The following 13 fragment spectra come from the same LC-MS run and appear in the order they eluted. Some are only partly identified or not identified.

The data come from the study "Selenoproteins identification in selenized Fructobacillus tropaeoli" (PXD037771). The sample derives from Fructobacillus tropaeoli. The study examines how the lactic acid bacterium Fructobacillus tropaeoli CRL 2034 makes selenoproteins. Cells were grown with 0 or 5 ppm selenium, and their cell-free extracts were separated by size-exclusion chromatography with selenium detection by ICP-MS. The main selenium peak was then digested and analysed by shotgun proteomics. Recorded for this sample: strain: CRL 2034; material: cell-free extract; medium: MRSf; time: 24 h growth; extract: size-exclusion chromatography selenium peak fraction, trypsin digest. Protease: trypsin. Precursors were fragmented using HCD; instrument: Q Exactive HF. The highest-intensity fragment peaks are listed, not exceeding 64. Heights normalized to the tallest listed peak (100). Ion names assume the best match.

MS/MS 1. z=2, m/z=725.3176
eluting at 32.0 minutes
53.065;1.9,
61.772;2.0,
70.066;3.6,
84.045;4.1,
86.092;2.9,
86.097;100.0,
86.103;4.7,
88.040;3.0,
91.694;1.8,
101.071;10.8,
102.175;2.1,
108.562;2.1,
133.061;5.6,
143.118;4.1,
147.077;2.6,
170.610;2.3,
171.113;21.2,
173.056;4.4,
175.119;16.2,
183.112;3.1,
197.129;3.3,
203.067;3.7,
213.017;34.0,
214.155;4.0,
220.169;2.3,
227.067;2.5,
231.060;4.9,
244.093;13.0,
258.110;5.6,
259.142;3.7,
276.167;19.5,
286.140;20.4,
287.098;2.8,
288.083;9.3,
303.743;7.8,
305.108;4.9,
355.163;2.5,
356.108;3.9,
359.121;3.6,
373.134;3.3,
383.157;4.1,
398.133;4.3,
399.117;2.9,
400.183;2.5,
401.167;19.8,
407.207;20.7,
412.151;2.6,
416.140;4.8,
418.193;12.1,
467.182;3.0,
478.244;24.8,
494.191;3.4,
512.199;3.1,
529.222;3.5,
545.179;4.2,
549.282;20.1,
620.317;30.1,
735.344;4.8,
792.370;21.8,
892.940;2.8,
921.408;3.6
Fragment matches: y1+ +R (175.119) | y2+ +T (276.167) | y3+ +M (407.207) | y4+ +A (478.244) | y5+ +A (549.282) | y6+ +A (620.317) | y7+ +D (735.344) | y8+ +G (792.370) | y9+ +E (921.408) | b2+ +LG (171.113) | b3+ +D (286.140) | b4+ +D (401.167) | b5+ +Q (529.222) | y2-NH3+ (259.142) | b4-H2O+ (383.157) | b5-NH3+ (512.199) | a2+ (143.118) | internal GD (173.056) | internal DD-CO (203.067) | internal DD (231.060) | internal DQ (244.093) | internal QE (258.110) | internal GDD (288.083) | internal DDQ (359.121) | internal DQE (373.134) | internal GDDQ (416.140) | immonium E-H2O (84.045) | immonium L/I (86.097) | immonium D (88.040) | immonium Q (101.071)
Putative peptide: LGDDQEGDAAAMTR
Est. probability: 99%
Modifications: none
Bonds covered: 12 of 13

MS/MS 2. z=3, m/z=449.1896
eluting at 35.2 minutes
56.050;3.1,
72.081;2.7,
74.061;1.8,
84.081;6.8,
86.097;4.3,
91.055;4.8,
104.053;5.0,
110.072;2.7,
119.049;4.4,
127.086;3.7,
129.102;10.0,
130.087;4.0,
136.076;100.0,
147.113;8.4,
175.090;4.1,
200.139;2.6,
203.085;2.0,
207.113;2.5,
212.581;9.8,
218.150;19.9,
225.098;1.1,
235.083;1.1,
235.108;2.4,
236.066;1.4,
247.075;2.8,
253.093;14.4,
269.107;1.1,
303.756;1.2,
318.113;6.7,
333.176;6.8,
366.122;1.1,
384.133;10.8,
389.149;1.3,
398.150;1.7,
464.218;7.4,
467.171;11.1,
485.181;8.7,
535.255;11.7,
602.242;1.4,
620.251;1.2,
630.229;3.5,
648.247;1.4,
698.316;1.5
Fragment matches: y1+ +K (147.113) | y1++ (74.061) | y2+ +A (218.150) | y3+ +D (333.176) | y4+ +M (464.218) | y5+ +A (535.255) | y6+ +Y (698.316) | b2+ +DH (253.093) | b3+ +M (384.133) | b4+ +T (485.181) | b5+ +Y (648.247) | y1-H2O+ (129.102) | y1-NH3+ (130.087) | y2-H2O+ (200.139) | b2-H2O+ (235.083) | b3-H2O+ (366.122) | b4-H2O+ (467.171) | b5-H2O+ (630.229) | a2+ (225.098) | a5+ (620.251) | internal AM-CO (175.090) | internal AM (203.085) | internal YA-CO (207.113) | internal YA (235.108) | internal MD (247.075) | internal HM (269.107) | internal AMD (318.113) | internal AMDA (389.149) | immonium K-NH3 (84.081) | immonium M (104.053) | immonium H (110.072) | immonium Y (136.076)
Putative peptide: DHMTYYAMDAK
Est. probability: 99%
Modifications: none
Bonds covered: 9 of 10

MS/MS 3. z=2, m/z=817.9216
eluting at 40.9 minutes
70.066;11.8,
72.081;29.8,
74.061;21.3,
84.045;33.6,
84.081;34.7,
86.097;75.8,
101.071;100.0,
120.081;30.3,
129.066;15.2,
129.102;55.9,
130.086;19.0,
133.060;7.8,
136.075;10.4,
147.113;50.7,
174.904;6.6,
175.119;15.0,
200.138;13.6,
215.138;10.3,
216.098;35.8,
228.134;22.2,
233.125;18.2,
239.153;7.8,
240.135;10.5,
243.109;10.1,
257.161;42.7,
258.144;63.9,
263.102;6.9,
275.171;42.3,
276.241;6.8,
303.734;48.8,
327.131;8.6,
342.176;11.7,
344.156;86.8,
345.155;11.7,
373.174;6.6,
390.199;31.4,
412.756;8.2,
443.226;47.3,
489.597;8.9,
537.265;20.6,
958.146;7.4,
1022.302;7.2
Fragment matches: y1+ +K (147.113) | y2+ +Q (275.171) | y3+ +D (390.199) | y4+ +F (537.265) | b2+ +TN (216.098) | b3+ +Q (344.156) | b4+ +V (443.226) | y1-H2O+ (129.102) | y1-NH3+ (130.086) | y2-H2O+ (257.161) | y2-NH3+ (258.144) | y3-NH3+ (373.174) | b3-NH3+ (327.131) | a1+ (74.061) | internal QV-CO (200.138) | internal QV (228.134) | internal NQ (243.109) | internal FD (263.102) | internal NQV (342.176) | immonium V (72.081) | immonium E-H2O (84.045) | immonium K-NH3 (84.081) | immonium L/I (86.097) | immonium Q (101.071) | immonium F (120.081)
Putative peptide: TNQVLKDEGIFDQK
Est. probability: 99%
Modifications: none
Bonds covered: 7 of 13

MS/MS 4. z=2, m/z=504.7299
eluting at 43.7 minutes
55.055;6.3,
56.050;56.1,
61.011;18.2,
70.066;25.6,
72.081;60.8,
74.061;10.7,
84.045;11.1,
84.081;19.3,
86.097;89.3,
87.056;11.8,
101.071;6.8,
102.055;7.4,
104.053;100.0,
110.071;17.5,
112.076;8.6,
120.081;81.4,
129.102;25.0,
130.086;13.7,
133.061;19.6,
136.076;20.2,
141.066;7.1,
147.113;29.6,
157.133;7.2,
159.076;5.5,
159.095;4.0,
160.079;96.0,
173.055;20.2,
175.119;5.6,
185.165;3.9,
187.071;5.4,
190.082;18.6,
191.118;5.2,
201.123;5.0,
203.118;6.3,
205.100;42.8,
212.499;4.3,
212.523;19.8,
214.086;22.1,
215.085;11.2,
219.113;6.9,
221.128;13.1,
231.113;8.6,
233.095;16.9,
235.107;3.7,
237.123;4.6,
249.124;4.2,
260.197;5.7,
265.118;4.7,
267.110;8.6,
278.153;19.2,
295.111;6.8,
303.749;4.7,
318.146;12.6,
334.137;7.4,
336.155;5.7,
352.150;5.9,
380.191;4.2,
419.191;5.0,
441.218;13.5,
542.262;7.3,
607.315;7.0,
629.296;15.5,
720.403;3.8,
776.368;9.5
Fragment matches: y1+ +K (147.113) | y2+ +M (278.153) | y3+ +Y (441.218) | y4+ +T (542.262) | y5+ +S (629.296) | y6+ +F (776.368) | b2+ +MT (233.095) | y1-H2O+ (129.102) | y1-NH3+ (130.086) | b2-H2O+ (215.085) | a2+ (205.100) | internal TFS-H2O (318.146) | internal STY-H2O (334.137) | internal TFS (336.155) | internal STY (352.150) | immonium T (74.061) | immonium K-NH3 (84.081) | immonium M (104.053) | immonium F (120.081) | immonium Y (136.076)
Putative peptide: MTFSTYMK
Est. probability: 99%
Modifications: none
Bonds covered: 6 of 7

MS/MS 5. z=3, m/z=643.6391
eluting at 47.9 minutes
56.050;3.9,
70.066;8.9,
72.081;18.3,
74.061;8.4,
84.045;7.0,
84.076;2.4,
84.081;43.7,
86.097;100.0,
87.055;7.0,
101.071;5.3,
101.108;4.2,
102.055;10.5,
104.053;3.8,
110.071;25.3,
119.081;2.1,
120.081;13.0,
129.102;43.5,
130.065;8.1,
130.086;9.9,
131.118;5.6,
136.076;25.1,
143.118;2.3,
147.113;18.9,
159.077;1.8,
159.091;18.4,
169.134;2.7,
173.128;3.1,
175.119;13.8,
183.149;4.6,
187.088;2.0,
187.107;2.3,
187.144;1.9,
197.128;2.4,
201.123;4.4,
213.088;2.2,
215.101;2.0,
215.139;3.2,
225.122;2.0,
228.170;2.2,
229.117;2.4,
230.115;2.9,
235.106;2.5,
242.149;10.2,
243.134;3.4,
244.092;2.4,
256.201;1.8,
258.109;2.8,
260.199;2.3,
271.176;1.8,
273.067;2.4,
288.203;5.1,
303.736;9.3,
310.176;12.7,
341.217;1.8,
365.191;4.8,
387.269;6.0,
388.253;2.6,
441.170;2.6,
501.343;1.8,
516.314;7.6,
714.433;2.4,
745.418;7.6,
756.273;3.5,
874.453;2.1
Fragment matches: y1+ +R (175.119) | y2+ +I (288.203) | y3+ +V (387.269) | y4+ +E (516.314) | y6+ +TQ (745.418) | y7+ +E (874.453) | b4+ (441.170) | b7+ +ADE (756.273) | y2-NH3+ (271.176) | immonium V (72.081) | immonium T (74.061) | immonium E-H2O (84.045) | immonium L/I (86.097) | immonium Q (101.071) | immonium E (102.055) | immonium H (110.071) | immonium W (159.091)
Putative peptide: STDHADEWLETQEVIR
Est. probability: 99%
Modifications: none
Bonds covered: 8 of 15

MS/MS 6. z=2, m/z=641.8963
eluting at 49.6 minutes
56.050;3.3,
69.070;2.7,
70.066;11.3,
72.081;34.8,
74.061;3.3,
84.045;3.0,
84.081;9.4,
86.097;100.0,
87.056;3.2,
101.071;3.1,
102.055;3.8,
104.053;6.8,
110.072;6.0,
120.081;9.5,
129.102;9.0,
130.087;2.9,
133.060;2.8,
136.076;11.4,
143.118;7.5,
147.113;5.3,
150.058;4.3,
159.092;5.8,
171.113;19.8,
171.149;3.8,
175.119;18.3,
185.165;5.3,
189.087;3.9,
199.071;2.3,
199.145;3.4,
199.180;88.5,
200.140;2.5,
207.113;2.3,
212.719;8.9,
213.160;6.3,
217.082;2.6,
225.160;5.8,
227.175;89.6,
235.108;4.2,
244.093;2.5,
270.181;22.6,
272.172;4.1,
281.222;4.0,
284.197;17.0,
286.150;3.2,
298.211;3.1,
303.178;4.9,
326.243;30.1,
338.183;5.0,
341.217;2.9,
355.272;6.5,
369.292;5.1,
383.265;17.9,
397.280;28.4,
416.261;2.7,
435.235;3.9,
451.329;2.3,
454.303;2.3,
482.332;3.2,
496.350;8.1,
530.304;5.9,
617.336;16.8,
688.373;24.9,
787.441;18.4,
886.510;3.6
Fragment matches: y1+ +R (175.119) | y2+ +Q (303.178) | y3+ +I (416.261) | y4+ +N (530.304) | y5+ +S (617.336) | y6+ +A (688.373) | y7+ +V (787.441) | y8+ +V (886.510) | b2+ +II (227.175) | b3+ +V (326.243) | b4+ +A (397.280) | b5+ +V (496.350) | y2-NH3+ (286.150) | a2+ (199.180) | internal VA-CO (143.118) | internal VA (171.113) | internal VV-CO (171.149) | internal IV-CO (185.165) | internal VV (199.145) | internal IV (213.160) | internal VAV (270.181) | internal IVA (284.197) | internal AVVA (341.217) | internal IVAV (383.265) | immonium V (72.081) | immonium Q-NH3 (84.045) | immonium L/I (86.097) | immonium N (87.056) | immonium Q (101.071)
Putative peptide: IIVAVVASNIQR
Est. probability: 99%
Modifications: none
Bonds covered: 10 of 11

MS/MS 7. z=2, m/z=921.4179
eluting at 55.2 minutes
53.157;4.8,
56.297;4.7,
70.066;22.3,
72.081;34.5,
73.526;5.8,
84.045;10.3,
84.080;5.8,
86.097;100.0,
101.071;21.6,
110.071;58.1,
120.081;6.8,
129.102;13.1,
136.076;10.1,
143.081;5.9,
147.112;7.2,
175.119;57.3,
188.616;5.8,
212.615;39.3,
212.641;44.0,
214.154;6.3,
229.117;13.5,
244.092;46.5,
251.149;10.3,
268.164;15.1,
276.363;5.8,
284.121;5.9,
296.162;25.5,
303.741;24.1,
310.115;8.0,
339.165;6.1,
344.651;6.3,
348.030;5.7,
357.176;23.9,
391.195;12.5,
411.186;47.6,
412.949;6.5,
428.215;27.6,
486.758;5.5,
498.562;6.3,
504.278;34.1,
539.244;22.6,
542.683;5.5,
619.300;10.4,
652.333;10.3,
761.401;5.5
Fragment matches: y1+ +R (175.119) | y3+ +TD (391.195) | y4+ +I (504.278) | y5+ +D (619.300) | b3+ +[-17.0265]-QAI (296.162) | b4+ +D (411.186) | b5+ +Q (539.244) | b6+ +L (652.333) | a1+ (84.045) | a3+ (268.164) | internal ID (229.117) | internal DQ (244.092) | internal LH (251.149) | internal HGD (310.115) | internal IDQ (357.176) | internal AIDQ (428.215) | immonium L/I (86.097) | immonium Q (101.071) | immonium H (110.071) | immonium F (120.081)
Putative peptide: [-17.0265]-QAIDQLHGDFDDITDR
Est. probability: 99%
Modifications: cyclisation to pyroglutamate on the N-terminus
Bonds covered: 8 of 15

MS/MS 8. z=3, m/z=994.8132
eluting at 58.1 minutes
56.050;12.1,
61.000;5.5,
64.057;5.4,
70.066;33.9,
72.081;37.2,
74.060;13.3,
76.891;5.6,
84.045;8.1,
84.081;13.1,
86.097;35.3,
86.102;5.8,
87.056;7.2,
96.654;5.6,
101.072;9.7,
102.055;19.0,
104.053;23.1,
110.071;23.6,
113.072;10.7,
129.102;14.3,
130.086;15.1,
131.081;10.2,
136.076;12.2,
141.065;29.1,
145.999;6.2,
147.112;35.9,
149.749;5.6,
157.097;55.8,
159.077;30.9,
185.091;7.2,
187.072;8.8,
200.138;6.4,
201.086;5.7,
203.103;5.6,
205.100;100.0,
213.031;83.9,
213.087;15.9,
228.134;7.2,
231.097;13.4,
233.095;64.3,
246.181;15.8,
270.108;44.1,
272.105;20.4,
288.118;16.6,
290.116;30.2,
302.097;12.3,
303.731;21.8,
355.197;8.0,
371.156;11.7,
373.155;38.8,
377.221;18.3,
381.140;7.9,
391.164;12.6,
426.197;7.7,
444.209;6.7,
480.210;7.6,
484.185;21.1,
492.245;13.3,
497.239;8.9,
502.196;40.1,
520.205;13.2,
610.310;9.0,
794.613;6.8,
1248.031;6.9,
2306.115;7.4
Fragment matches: y1+ +K (147.112) | y1++ (74.060) | y2+ +V (246.181) | y3+ +M (377.221) | y4+ +D (492.245) | b2+ +TM (233.095) | b3+ +G (290.116) | b4+ +T (391.164) | b5+ +E (520.205) | y1-H2O+ (129.102) | y1-NH3+ (130.086) | b3-H2O+ (272.105) | b4-H2O+ (373.155) | b5-H2O+ (502.196) | a2+ (205.100) | internal GT-CO (131.081) | internal GT-H2O (141.065) | internal VG (157.097) | internal GT (159.077) | internal PD-CO (185.091) | internal LN-CO (200.138) | internal EA (201.086) | internal TE-CO (203.103) | internal PD (213.087) | internal LN (228.134) | internal TE (231.097) | internal PDG (270.108) | internal GTE (288.118) | immonium P (70.066) | immonium V (72.081) | immonium E-H2O (84.045) | immonium K-NH3 (84.081) | immonium L/I (86.097) | immonium N (87.056) | immonium Q (101.072) | immonium E (102.055) | immonium M (104.053) | immonium H (110.071)
Putative peptide: TMGTEPDGLNINDQVGSTHPEALIDMVK
Est. probability: 90%
Modifications: none
Bonds covered: 8 of 27

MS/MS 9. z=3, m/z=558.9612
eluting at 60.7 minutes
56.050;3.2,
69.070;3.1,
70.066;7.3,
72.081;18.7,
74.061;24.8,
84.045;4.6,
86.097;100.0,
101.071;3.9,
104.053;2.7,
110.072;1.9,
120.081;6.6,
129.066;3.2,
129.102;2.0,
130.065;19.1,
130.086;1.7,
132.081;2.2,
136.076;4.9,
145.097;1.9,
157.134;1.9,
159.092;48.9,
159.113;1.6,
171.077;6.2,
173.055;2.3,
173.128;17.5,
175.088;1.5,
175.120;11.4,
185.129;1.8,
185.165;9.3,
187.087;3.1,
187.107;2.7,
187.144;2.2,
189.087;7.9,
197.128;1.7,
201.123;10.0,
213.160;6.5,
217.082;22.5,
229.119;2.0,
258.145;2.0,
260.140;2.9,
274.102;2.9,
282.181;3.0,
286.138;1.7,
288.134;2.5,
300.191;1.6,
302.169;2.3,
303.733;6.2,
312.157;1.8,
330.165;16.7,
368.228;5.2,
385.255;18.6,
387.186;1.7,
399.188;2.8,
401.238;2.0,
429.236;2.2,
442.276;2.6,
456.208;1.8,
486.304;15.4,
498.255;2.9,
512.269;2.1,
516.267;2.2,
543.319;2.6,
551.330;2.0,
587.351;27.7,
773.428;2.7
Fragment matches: y1+ +R (175.120) | y3+ +PL (385.255) | y4+ +T (486.304) | y5+ +T (587.351) | y6+ +W (773.428) | b2+ +TD (217.082) | b3+ +I (330.165) | b4+ +V (429.236) | b5+ +S (516.267) | y3-NH3+ (368.228) | b3-H2O+ (312.157) | b5-H2O+ (498.255) | a1+ (74.061) | a2+ (189.087) | a3+ (302.169) | a4+ (401.238) | internal VS-CO (159.113) | internal GD (173.055) | internal SI-CO (173.128) | internal IV-CO (185.165) | internal VS (187.107) | internal SI (201.123) | internal IV (213.160) | internal DI (229.119) | internal SIG (258.145) | internal TW-CO (260.140) | internal GDT (274.102) | internal IVS-H2O (282.181) | internal IGD (286.138) | internal TW (288.134) | internal IVS (300.191) | internal IGDT (387.186) | immonium P (70.066) | immonium V (72.081) | immonium L/I (86.097) | immonium W (159.092)
Putative peptide: TDIVSIGDTWTTPLR
Est. probability: 99%
Modifications: none
Bonds covered: 9 of 14

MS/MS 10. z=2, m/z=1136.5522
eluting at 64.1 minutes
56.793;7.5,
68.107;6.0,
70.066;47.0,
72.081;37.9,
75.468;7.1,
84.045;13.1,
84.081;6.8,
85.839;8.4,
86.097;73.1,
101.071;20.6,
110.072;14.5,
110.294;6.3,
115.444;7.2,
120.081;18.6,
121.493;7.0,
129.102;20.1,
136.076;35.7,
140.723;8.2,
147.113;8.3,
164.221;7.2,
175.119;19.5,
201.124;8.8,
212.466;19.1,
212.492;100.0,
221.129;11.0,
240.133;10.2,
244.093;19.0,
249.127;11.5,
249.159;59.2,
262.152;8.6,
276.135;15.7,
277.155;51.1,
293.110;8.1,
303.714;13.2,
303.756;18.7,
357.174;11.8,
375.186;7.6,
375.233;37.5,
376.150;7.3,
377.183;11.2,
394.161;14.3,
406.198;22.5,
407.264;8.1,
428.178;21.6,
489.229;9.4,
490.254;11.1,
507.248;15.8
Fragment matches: y1+ +R (175.119) | y2+ +S (262.152) | y3+ +I (375.233) | y4+ +D (490.254) | b2+ +LY (277.155) | b3+ +E (406.198) | b4+ +T (507.248) | b4-H2O+ (489.229) | a2+ (249.159) | internal IS (201.124) | internal FQ (276.135) | internal YET-H2O (376.150) | internal TFQ (377.183) | internal YET (394.161) | immonium P (70.066) | immonium E-H2O (84.045) | immonium L/I (86.097) | immonium Q (101.071) | immonium H (110.072) | immonium F (120.081) | immonium Y (136.076)
Putative peptide: LYETFQPDHYDLFLDISR
Est. probability: 90%
Modifications: none
Bonds covered: 7 of 17

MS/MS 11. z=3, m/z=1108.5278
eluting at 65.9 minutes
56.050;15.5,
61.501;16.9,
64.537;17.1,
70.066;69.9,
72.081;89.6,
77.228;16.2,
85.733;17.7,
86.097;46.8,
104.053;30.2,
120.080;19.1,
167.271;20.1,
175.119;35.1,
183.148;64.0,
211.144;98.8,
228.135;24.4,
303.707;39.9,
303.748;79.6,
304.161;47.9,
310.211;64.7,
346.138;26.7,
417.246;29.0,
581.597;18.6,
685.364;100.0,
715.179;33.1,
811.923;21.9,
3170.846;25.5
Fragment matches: y1+ +R (175.119) | y2+ +E (304.161) | y3+ +I (417.246) | y6+ +PGN (685.364) | internal PL-CO (183.148) | internal PL (211.144) | internal NL (228.135) | internal PLV (310.211) | immonium P (70.066) | immonium V (72.081) | immonium L/I (86.097) | immonium M (104.053) | immonium F (120.080)
Putative peptide: VMDSTASSLSMENNM[+15.9949]PLVVFNLNQPGNIER
Est. probability: 30%
Could also be: VMDSTASSLSM[+15.9949]ENNMPLVVFNLNQPGNIER (prob. 25%); VM[+15.9949]DSTASSLSMENNMPLVVFNLNQPGNIER (prob. 5%); other (prob. 40%)

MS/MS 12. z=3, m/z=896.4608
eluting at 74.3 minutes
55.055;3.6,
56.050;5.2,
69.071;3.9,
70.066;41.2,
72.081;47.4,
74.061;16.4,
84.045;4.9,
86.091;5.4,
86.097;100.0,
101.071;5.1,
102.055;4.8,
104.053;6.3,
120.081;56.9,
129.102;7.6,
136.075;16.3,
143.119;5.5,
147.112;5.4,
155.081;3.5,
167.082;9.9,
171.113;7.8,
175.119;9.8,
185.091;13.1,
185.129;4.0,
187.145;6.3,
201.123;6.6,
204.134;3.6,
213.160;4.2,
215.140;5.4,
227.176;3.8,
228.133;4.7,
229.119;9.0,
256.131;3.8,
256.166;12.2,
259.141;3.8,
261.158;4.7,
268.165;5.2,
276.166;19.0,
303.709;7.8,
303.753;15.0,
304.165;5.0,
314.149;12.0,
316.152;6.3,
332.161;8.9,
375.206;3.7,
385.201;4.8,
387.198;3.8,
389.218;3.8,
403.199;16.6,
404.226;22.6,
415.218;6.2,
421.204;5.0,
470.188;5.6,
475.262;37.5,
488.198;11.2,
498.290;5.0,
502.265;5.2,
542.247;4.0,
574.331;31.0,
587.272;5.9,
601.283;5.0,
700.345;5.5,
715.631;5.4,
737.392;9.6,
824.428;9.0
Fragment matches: y1+ +R (175.119) | y2+ +T (276.166) | y3+ +Q (404.226) | y4+ +A (475.262) | y5+ +V (574.331) | y6+ +Y (737.392) | y7+ +S (824.428) | b2+ +LG (171.113) | b5+ +DSD (488.198) | b6+ +L (601.283) | b7+ +V (700.345) | y2-NH3+ (259.141) | y3-NH3+ (387.198) | b5-H2O+ (470.188) | a2+ (143.119) | internal PS-H2O (167.082) | internal PS (185.091) | internal IA (185.129) | internal DL-CO (201.123) | internal LV (213.160) | internal DL (229.119) | internal FI (261.158) | internal PSF-H2O (314.149) | internal SDL (316.152) | internal PSF (332.161) | internal PSFA (403.199) | internal SDLV (415.218) | internal PSFAV (502.265) | immonium P (70.066) | immonium V (72.081) | immonium T (74.061) | immonium E-H2O (84.045) | immonium L/I (86.097) | immonium Q (101.071) | immonium E (102.055) | immonium F (120.081) | immonium Y (136.075)
Putative peptide: LGDSDLVFIATTPSFAVESYVAQTR
Est. probability: 90%
Modifications: none
Bonds covered: 11 of 24

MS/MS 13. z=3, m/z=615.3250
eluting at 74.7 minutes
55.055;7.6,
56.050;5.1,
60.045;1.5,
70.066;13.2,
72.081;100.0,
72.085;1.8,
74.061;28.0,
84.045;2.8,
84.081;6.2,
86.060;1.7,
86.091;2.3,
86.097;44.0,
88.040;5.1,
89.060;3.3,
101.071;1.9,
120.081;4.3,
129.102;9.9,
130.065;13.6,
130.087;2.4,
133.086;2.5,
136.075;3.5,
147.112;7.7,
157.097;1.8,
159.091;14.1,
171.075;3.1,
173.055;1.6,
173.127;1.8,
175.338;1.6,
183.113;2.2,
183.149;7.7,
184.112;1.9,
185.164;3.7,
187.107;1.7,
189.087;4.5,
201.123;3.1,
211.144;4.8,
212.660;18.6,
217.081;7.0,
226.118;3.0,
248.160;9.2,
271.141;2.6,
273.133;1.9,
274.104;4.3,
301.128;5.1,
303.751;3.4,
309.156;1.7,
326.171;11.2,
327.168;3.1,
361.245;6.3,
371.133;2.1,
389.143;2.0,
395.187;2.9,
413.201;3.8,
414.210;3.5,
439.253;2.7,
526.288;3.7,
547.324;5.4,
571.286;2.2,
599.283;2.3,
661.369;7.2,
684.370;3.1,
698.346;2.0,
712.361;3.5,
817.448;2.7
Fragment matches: y1+ +K (147.112) | y1++ (74.061) | y2+ +T (248.160) | y3+ +L (361.245) | y4+ +W (547.324) | y5+ +N (661.369) | y7+ +GV (817.448) | b2+ +LP (211.144) | b4+ +ID (439.253) | b5+ +S (526.288) | b6+ +W (712.361) | y1-H2O+ (129.102) | y1-NH3+ (130.087) | a2+ (183.149) | a6+ (684.370) | internal GV (157.097) | internal DG (173.055) | internal VT-CO (173.127) | internal VT-H2O (183.113) | internal TD-CO (189.087) | internal VT (201.123) | internal TD (217.081) | internal GVN (271.141) | internal NW-CO (273.133) | internal TDG (274.104) | internal NW (301.128) | internal PID (326.171) | internal DSW-H2O (371.133) | internal DSW (389.143) | internal PIDS (413.201) | internal NWL (414.210) | internal PIDSW (599.283) | internal PIDSWV (698.346) | immonium S (60.045) | immonium P (70.066) | immonium V (72.081) | immonium K-NH3 (84.081) | immonium L/I (86.097) | immonium D (88.040) | immonium W (159.091)
Putative peptide: LPIDSWVTDGVNWLTK
Est. probability: 99%
Modifications: none
Bonds covered: 10 of 15